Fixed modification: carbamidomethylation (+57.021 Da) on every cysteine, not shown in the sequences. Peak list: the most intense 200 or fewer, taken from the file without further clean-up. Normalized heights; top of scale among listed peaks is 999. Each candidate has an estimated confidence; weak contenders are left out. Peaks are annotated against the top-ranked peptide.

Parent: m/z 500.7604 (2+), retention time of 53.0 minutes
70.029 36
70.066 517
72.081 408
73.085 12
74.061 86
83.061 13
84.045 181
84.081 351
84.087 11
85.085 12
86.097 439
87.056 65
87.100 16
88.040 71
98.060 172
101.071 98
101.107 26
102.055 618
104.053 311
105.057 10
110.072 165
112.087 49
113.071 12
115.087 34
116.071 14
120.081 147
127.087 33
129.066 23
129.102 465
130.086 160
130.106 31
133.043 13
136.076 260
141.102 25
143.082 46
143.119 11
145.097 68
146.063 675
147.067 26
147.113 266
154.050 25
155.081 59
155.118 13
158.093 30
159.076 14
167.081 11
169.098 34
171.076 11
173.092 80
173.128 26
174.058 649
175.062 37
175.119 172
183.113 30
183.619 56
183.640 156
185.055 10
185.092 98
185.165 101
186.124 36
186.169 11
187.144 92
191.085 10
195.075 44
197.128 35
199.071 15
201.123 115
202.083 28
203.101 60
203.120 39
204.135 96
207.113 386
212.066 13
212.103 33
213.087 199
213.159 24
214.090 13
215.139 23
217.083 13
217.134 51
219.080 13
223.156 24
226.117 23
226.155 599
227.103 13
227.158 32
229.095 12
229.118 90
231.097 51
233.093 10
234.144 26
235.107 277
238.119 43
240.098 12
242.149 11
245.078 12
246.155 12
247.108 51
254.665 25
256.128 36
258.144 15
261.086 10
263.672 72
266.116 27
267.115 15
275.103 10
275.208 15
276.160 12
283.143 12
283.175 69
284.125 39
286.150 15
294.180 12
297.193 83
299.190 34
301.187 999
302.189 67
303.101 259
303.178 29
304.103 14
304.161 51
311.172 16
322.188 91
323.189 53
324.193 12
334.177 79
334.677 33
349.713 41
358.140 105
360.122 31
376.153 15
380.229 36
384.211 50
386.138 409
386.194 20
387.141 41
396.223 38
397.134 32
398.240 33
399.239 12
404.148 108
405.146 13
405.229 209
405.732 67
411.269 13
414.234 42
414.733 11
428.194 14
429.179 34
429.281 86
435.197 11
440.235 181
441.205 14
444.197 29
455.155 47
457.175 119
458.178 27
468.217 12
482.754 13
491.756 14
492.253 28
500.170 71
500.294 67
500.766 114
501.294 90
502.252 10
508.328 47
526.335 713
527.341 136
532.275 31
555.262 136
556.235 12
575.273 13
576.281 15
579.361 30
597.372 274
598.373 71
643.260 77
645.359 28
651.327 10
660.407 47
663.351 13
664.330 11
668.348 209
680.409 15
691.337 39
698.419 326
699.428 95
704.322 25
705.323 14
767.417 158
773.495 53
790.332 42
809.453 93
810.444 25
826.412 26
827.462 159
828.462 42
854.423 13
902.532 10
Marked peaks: imm P 70.066; imm T 74.061; imm E-H2O 84.045; imm K-NH3 84.081; imm K-NH3 13C 85.085; imm K 101.107; imm E 102.055; imm M 104.053; imm M 13C 105.057; internal-PG-CO 127.087; y1-H2O 129.102; y1-NH3 130.086; y1-H2O 13C 130.106; internal-AP-CO 141.102; internal-TA-CO 145.097; a1 146.063; a1 13C 147.067; y1 147.113; internal-PG 155.081; internal-AP 169.098; internal-TA 173.092; b1 174.058; b1 13C 175.062; y2-H2O 186.124; internal-ET-CO 203.101; y2 204.135; internal-ET-H2O 213.087; internal-ET-H2O 13C 214.090; internal-PK 226.155; internal-PK 13C 227.158; internal-ET 231.097; y5^2+ 263.672; a2 275.103; y3-H2O 283.175; internal-APK 297.193; y6^2+ 299.190; y3 301.187; y3 13C 302.189; b2 303.101; b2 13C 304.103; y7^2+ 349.713; a3 376.153; internal-PKPG 380.229; b3-H2O 386.138; b3-H2O 13C 387.141; internal-TAPK 398.240; internal-TAPK 13C 399.239; b3 404.148; y8-H2O^2+ 405.229; y8-H2O^2+ 13C 405.732; y4-H2O 411.269; y8^2+ 414.234; y8^2+ 13C 414.733; y4 429.281; b4-H2O 457.175; b4-H2O 13C 458.178; prec-H2O^2+ 491.756; y5 526.335; y5 13C 527.341; y6 597.372; y6 13C 598.373; y7-H2O 680.409; y7 698.419; y7 13C 699.428; y8-H2O 809.453; y8 827.462; y8 13C 828.462
Matches:
* (ac)-METAPKPGK	confident, 99%
Mods: acetylation on the N-terminus
Molecular formula: C43H73N11O14S
Calculated monoisotopic mass: 999.5059 Da
Mass error: +0.3 ppm
Protein match: WD repeat-containing protein 46 (WDR46, O15213)
Protein positions: 1-9
Neutral mass: 999.506 Da

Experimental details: Origin (species): Homo sapiens. Recorded for this sample: material: high-grade serous ovarian tumour tissue; clinical group: high-grade serous ovarian cancer. Proteins were digested with trypsin. The data were collected using HCD fragmentation.